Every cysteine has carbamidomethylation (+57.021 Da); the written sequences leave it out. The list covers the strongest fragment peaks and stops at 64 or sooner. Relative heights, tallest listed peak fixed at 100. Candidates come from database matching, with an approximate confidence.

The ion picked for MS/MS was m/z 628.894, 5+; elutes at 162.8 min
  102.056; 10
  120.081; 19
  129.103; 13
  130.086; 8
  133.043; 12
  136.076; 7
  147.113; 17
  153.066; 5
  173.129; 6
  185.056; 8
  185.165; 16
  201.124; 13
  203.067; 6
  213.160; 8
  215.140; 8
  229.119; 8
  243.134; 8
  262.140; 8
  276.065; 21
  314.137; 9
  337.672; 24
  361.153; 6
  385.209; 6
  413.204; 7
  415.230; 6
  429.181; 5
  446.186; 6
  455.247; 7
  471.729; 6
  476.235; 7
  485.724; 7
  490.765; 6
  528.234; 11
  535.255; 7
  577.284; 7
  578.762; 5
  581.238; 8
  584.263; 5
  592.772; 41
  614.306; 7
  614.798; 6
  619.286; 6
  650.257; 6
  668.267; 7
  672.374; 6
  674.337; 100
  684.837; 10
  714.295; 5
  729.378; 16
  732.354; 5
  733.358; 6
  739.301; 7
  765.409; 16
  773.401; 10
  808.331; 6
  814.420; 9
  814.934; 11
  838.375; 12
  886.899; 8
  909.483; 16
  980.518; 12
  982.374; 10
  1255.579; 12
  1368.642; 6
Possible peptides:
1. CDPDAARAIVDALPPPCESACTVPTDVDK 0.99
Formula: C130H210N36O48S3
Calculated monoisotopic mass: 3139.4260 Da
Intensity explained: 64%
Backbone bonds with an ion: 14 of 28
From protein: Inorganic pyrophosphatase (PPA1, Q15181)
Taxon: Homo sapiens
Residues whose order the peaks leave open: C1-D2, P3-A8, P15-T22, D26-V27
Peak annotations:
ion	m/z
imm. E	102.056
y1-18	129.103
y1-17	130.086
a1	133.043
y1	147.113
internal-TV-28	173.129
internal-IV-28	185.165
internal-TV	201.124
internal-IV	213.160
y2	262.140
b2	276.065
internal-PTD	314.137
y6^2	337.672
internal-CTV	361.153
internal-VPTD	413.204
b8^2	429.181
y4	476.235
b9^2	485.724
internal-PTDVD	528.234
b10^2	535.255
y5	577.284
internal-PPPCE	581.238
b11-17^2	584.263
b11^2	592.772
b12-18^2	619.286
internal-PPPCES	668.267
y6	674.337
b13^2	684.837
b14^2	733.358
y7	773.401
y15^2	838.375
y16^2	886.899
b12	1255.579
b13	1368.642

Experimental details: Taxonomy: Homo sapiens. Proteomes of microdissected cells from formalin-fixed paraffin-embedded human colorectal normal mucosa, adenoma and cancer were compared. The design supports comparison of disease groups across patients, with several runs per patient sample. The sample: material: colorectal tissue, microdissected cells (FFPE); clinical group: adenoma. The digesting enzyme was trypsin. Fragmentation by HCD.